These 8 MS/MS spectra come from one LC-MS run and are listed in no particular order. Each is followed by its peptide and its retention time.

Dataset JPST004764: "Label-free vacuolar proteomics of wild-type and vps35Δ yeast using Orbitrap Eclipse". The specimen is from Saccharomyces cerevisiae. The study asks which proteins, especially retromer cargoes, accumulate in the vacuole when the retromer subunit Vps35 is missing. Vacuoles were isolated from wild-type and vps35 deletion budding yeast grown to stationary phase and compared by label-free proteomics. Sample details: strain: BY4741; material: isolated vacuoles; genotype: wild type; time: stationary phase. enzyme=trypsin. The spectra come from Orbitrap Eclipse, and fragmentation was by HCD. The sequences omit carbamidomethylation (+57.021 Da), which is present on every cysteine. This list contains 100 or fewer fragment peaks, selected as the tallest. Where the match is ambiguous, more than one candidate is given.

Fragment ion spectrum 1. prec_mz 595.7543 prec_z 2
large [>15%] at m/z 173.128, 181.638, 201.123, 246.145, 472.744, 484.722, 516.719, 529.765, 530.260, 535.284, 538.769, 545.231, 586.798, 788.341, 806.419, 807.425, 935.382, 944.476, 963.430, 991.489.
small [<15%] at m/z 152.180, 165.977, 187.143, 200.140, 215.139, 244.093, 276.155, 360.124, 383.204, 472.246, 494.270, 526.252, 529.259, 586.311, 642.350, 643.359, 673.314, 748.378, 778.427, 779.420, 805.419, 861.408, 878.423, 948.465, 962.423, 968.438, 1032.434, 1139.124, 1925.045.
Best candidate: TGPM(ox)DFSYEK [99%]
Explained peaks: y2 (276.155), y4 (526.252), y5 (673.314), y6 (788.341), y7 (935.382), y8 (1032.434), y8²⁺ (516.719), y9²⁺ (545.231), y8-CH4SO (968.438), y8-CH4SO²⁺ (484.722), PM(ox)D internal (360.124)
Elution time: 21.7 minutes

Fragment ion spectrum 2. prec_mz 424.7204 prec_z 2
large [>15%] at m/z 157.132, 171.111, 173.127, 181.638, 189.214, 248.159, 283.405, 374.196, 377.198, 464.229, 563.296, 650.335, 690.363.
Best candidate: TPSVSETK [99%]
Explained peaks: y2 (248.159), y3 (377.198), y4 (464.229), y5 (563.296), y6 (650.335), y7²⁺ (374.196), a2 (171.111)
Elution time: 6.7 minutes

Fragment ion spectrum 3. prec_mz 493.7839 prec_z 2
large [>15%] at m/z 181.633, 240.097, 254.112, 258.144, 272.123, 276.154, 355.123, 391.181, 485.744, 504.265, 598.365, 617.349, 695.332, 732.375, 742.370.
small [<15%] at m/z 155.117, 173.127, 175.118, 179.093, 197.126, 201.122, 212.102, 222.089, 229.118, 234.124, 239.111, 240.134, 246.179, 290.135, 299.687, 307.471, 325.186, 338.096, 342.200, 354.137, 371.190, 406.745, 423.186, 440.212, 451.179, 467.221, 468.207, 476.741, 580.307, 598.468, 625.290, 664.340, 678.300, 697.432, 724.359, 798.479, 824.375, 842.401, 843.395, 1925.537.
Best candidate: STTVPVVQR [95%]
Explained peaks: y1 (175.118), y5 (598.365), y5²⁺ (299.687), y6 (697.432), y7 (798.479), b3 (290.135), b3-H2O (272.123), b4-H2O (371.190)
Elution time: 17.1 minutes

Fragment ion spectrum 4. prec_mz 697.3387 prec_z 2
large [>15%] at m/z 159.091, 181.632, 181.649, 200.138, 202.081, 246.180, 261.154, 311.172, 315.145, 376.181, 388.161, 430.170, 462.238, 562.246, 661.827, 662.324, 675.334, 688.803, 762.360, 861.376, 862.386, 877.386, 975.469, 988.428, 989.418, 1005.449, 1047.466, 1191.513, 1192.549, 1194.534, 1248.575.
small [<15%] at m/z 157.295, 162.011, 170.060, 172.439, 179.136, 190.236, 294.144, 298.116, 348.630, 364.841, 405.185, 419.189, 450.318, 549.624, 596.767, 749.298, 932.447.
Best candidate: AKFDQEWNEVK [99%]
Explained peaks: y2 (246.180), y5 (675.334), y7 (932.447), y8 (1047.466), y9 (1194.534), y10²⁺ (661.827), b2 (200.138), b4 (462.238), EWN internal (430.170), imm W (159.091), y10²⁺ isotope (662.324)
Elution time: 25.1 minutes

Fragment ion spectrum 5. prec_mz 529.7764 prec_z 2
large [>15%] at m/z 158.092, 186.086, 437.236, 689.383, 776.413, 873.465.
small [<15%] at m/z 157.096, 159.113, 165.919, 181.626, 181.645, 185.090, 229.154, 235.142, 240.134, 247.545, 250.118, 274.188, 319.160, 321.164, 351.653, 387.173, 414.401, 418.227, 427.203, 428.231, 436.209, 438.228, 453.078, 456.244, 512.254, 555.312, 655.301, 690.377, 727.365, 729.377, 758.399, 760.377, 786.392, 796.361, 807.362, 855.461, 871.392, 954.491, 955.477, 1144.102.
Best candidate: NAPSGTLVGDK [99%]
Explained peaks: y3 (319.160), y4 (418.227), y7 (689.383), y8 (776.413), y9 (873.465), y9²⁺ (437.236), b2 (186.086), y8-H2O (758.399), y9-H2O (855.461), y9-H2O²⁺ (428.231), a2 (158.092), VG internal (157.096), PS internal (185.090), PSGTL internal (456.244), PSGTLV internal (555.312)
Elution time: 13.4 minutes

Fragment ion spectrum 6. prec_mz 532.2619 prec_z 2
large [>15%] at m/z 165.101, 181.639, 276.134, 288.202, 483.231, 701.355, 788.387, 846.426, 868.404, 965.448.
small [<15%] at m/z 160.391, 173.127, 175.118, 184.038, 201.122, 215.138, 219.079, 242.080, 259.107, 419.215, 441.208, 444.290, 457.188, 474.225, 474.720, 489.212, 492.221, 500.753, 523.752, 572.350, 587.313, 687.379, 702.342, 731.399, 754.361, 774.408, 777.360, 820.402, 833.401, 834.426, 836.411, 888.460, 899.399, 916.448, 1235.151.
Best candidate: FQSGGPSDIR [99%]
Explained peaks: y1 (175.118), y2 (288.202), y5 (587.313), y7 (701.355), y8 (788.387), y9 (916.448), b2 (276.134), b2-NH3 (259.107), precursor-NH3²⁺ (523.752)
Elution time: 15.4 minutes

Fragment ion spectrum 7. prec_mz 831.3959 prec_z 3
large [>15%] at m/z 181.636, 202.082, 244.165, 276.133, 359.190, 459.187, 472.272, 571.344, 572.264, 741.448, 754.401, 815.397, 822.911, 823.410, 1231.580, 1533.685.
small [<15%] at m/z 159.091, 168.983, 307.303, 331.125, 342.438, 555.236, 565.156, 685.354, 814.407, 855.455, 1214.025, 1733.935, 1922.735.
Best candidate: SNEQLLFQWDCSNEGIVIDPK [99%]
Explained peaks: y2 (244.165), y3 (359.190), y4 (472.272), y5 (571.344), y7 (741.448), y11 (1231.580), b2 (202.082), b3 (331.125), b4 (459.187), b5 (572.264), b6 (685.354), b5-NH3 (555.236), b7-H2O (814.407), b7-NH3 (815.397), FQ internal (276.133), imm W (159.091)
Elution time: 60.7 minutes

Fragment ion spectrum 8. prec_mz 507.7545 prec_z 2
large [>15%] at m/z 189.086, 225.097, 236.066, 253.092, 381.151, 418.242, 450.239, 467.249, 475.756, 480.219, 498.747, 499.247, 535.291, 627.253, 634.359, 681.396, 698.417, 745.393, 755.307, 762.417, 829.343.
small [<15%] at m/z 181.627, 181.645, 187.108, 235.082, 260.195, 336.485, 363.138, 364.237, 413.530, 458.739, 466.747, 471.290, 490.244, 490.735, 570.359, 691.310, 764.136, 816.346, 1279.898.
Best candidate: DHQVM(ox)QLK [99%]
Explained peaks: y2 (260.195), y4 (535.291), y5 (634.359), y6 (762.417), y7²⁺ (450.239), b2 (253.092), b3 (381.151), b4 (480.219), b5 (627.253), b6 (755.307), y4-CH4SO (471.290), y5-CH4SO (570.359), y6-CH4SO (698.417), y6-NH3 (745.393), y7-CH4SO²⁺ (418.242), b2-H2O (235.082), b3-H2O (363.138), b6-CH4SO (691.310), a2 (225.097), precursor-CH4SO²⁺ (475.756), precursor-H2O²⁺ (498.747), precursor-NH3²⁺ (499.247)
Elution time: 7.1 minutes